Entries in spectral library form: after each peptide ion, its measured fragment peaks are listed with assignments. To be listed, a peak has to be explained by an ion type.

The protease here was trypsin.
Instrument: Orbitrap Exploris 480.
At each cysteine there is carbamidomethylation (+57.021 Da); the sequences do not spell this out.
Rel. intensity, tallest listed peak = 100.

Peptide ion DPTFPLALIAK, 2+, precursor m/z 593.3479
x 120.0808; rel_int 14; ann immonium F
x 129.1023; rel_int 6; ann y1-H2O
x 147.1128; rel_int 6; ann y1
x 183.1494; rel_int 5; ann internal-PL-CO
x 185.0922; rel_int 16; ann a2
x 195.0766; rel_int 5; ann b2-H2O
x 201.1236; rel_int 7; ann y2-NH3
x 211.1444; rel_int 5; ann internal-PL
x 213.0872; rel_int 12; ann b2
x 218.1502; rel_int 7; ann y2
x 282.1817; rel_int 16; ann internal-PLA
x 296.1244; rel_int 36; ann b3-H2O
x 298.2130; rel_int 3; ann internal-LAL
x 314.1350; rel_int 23; ann b3
x 331.2343; rel_int 8; ann y3
x 395.2654; rel_int 29; ann internal-PLAL
x 443.1926; rel_int 6; ann b4-H2O
x 444.3182; rel_int 6; ann y4
x 508.3495; rel_int 13; ann internal-PLALI
x 515.3549; rel_int 10; ann y5
x 579.3867; rel_int 7; ann internal-PLALIA
x 628.4392; rel_int 7; ann y6
x 725.4918; rel_int 100; ann y7
x 872.5604; rel_int 23; ann y8
x 973.6111; rel_int 13; ann y9
Estimated confidence: 99%

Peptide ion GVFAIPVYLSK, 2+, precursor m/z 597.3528
x 120.0807; rel_int 50; ann immonium F
x 129.1022; rel_int 28; ann a2
x 136.0757; rel_int 19; ann immonium Y
x 147.1127; rel_int 5; ann y1
x 157.0971; rel_int 6; ann b2
x 173.1285; rel_int 8; ann internal-LS-CO
x 191.1178; rel_int 6; ann internal-FA-CO
x 197.1285; rel_int 8; ann internal-PV
x 201.1234; rel_int 8; ann internal-LS
x 219.1131; rel_int 13; ann internal-FA
x 234.1453; rel_int 4; ann y2
x 304.1658; rel_int 23; ann b3
x 347.2289; rel_int 4; ann y3
x 360.1917; rel_int 14; ann internal-PVY
x 375.2027; rel_int 18; ann b4
x 473.2765; rel_int 10; ann internal-IPVY
x 510.2924; rel_int 14; ann y4
x 560.3110; rel_int 5; ann internal-PVYLS
x 706.4130; rel_int 100; ann y6
x 819.4964; rel_int 21; ann y7
x 890.5354; rel_int 15; ann y8
x 1037.6039; rel_int 12; ann y9
Estimated confidence: 99%

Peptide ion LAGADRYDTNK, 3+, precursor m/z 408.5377
x 129.0658; rel_int 7; ann internal-AG
x 129.1021; rel_int 59; ann y1-H2O
x 130.0862; rel_int 17; ann y1-NH3
x 147.1127; rel_int 26; ann y1
x 157.1334; rel_int 38; ann a2
x 185.1285; rel_int 14; ann b2
x 244.1295; rel_int 7; ann y2-NH3
x 261.1561; rel_int 8; ann y2
x 362.2035; rel_int 17; ann y3
x 546.7562; rel_int 4; ann y10-H2O++
x 796.3943; rel_int 6; ann y6
x 1022.4540; rel_int 14; ann y9-NH3
x 1039.4795; rel_int 75; ann y9
x 1093.4928; rel_int 18; ann y10-NH3
x 1110.5154; rel_int 100; ann y10
Estimated confidence: 99%